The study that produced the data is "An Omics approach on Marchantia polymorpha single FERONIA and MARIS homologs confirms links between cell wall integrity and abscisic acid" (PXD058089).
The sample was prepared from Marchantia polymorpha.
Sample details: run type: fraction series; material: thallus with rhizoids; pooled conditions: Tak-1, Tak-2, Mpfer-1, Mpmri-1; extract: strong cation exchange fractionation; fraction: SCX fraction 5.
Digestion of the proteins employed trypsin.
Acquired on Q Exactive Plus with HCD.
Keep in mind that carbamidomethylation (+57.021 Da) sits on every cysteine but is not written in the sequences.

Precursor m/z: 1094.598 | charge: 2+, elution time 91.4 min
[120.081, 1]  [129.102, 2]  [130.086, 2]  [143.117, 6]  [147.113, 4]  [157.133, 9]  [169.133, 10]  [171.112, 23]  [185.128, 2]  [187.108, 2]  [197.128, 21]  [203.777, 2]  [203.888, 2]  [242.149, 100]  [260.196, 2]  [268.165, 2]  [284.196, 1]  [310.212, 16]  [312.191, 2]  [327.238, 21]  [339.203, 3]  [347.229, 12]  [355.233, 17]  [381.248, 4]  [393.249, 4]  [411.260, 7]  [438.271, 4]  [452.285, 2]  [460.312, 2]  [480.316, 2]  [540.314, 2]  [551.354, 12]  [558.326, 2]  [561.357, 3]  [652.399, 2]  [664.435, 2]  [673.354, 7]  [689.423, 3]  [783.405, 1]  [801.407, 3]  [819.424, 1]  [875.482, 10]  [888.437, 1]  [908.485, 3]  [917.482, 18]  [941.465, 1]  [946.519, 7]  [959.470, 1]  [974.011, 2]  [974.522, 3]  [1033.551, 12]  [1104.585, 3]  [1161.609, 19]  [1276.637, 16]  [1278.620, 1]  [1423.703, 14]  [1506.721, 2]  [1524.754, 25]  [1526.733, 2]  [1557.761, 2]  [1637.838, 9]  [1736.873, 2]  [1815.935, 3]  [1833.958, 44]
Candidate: AVAIPVITFDGASAGEQTISLK
Estimated probability: 0.99
Elemental formula: C98H162N24O32
Calculated mass: 2187.1787 Da
Cleavages seen: 19 of 21
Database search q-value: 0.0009
Peaks accounted for:
[120.081, 1](imm. F)  [129.102, 2](y1-H2O)  [130.086, 2](y1-NH3)  [143.117, 6](a2)  [147.113, 4](y1)  [157.133, 9](internal AI-CO)  [169.133, 10](internal PV-CO)  [171.112, 23](b2)  [185.128, 2](internal AI)  [187.108, 2](unassigned)  [197.128, 21](internal PV)  [203.777, 2](unassigned)  [203.888, 2](unassigned)  [242.149, 100](b3)  [260.196, 2](y2)  [268.165, 2](unassigned)  [284.196, 1](internal VAI)  [310.212, 16](internal IPV)  [312.191, 2](unassigned)  [327.238, 21](a4)  [339.203, 3](unassigned)  [347.229, 12](y3)  [355.233, 17](b4)  [381.248, 4](internal VAIP)  [393.249, 4](unassigned)  [411.260, 7](internal PVIT)  [438.271, 4](unassigned)  [452.285, 2](b5)  [460.312, 2](y4)  [480.316, 2](unassigned)  [540.314, 2](unassigned)  [551.354, 12](b6)  [558.326, 2](internal PVITF)  [561.357, 3](y5)  [652.399, 2](unassigned)  [664.435, 2](b7)  [673.354, 7](internal PVITFD)  [689.423, 3](y6)  [783.405, 1](unassigned)  [801.407, 3](unassigned)  [819.424, 1](y16++)  [875.482, 10](y8)  [888.437, 1](unassigned)  [908.485, 3](y18-H2O++)  [917.482, 18](y18++)  [941.465, 1](unassigned)  [946.519, 7](y9)  [959.470, 1](unassigned)  [974.011, 2](unassigned)  [974.522, 3](unassigned)  [1033.551, 12](y10)  [1104.585, 3](y11)  [1161.609, 19](y12)  [1276.637, 16](y13)  [1278.620, 1](unassigned)  [1423.703, 14](y14)  [1506.721, 2](unassigned)  [1524.754, 25](y15)  [1526.733, 2](unassigned)  [1557.761, 2](unassigned)  [1637.838, 9](y16)  [1736.873, 2](unassigned)  [1815.935, 3](y18-H2O)  [1833.958, 44](y18)